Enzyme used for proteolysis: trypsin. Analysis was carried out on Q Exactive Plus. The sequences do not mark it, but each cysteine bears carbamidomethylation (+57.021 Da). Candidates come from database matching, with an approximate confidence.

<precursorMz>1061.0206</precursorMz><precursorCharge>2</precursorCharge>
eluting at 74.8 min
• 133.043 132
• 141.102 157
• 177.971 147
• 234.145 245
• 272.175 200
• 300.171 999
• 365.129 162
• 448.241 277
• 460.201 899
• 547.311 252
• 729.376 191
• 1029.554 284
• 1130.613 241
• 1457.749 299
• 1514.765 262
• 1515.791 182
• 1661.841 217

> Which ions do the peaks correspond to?
ion	m/z
y2 +SK	234.145
y4 +DV	448.241
y5 +V	547.311
y10	1029.554
y11 +T	1130.613
y14 +PET	1457.749
y14²⁺	729.376
y15 +G	1514.765
y16 +F	1661.841
b2 +IW	300.171
b3 +C	460.201
a2	272.175
CFG internal	365.129
immonium C(cam)	133.043

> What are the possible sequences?
IWCFGPETTGPNTLVDVSK, 99%

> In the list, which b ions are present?
b2 and b3.

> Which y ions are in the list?
y2, y4, y5, y10, y11, y14, y15 and y16.

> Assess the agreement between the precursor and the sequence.
The expected m/z is 1061.0197, making the error +0.9 ppm.